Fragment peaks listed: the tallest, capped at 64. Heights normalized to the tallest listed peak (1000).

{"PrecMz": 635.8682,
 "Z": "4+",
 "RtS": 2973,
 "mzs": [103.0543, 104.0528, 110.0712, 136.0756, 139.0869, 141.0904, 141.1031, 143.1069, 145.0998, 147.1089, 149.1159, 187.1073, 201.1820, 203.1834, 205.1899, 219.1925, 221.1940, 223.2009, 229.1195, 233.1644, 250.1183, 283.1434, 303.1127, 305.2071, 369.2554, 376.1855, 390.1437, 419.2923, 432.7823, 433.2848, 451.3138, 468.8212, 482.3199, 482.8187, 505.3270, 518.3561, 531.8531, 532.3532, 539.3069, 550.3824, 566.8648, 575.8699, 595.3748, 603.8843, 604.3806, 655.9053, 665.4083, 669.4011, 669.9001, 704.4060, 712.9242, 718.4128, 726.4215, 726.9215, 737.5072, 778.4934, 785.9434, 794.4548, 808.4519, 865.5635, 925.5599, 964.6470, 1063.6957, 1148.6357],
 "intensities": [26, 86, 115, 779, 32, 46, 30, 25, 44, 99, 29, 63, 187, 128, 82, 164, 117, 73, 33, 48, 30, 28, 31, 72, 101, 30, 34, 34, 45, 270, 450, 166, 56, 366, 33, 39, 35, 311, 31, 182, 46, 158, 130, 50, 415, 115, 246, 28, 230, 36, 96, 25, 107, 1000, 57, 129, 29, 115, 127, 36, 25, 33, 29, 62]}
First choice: [iTRAQ8plex]-K[iTRAQ8plex]QVVSGMNYFLDVK[iTRAQ8plex]
Confidence in the match: secure, 99%
Modified residues: an iTRAQ 8-plex tag on the N-terminus, an iTRAQ 8-plex tag on K1 and an iTRAQ 8-plex tag on K14 | Monoisotopic mass: 2539.4600 Da | Error: -6.4 ppm | Intensity explained: 68% | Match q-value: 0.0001 | Measured neutral mass: 2539.444 Da
Annotated peaks: 104.05 = imm(M) | 136.08 = imm(Y) | 187.11 = internal-VS | 369.26 = b1++ | 376.19 = internal-FLD | 390.14 = internal-SGMN | 433.28 = b2++ | 451.31 = y1 | 482.82 = b3++ | 532.35 = b4++ | 550.38 = y2 | 566.86 = b5-H2O++ | 575.87 = b5++ | 595.37 = b6-H2O++ | 604.38 = b6++ | 665.41 = y3 | 669.90 = b7++ | 718.41 = b8-NH3++ | 726.92 = b8++ | 737.51 = b1 | 778.49 = y4 | 808.45 = b9++ | 865.56 = b2 | 925.56 = y5 | 1063.70 = b4

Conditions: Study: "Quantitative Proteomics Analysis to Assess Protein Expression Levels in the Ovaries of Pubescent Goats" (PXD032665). The sample material stems from Capra hircus. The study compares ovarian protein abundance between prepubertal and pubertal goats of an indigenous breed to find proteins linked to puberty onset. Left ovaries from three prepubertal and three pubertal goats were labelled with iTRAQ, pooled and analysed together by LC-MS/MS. Protease for the digest: trypsin. Spectra from Q Exactive HF.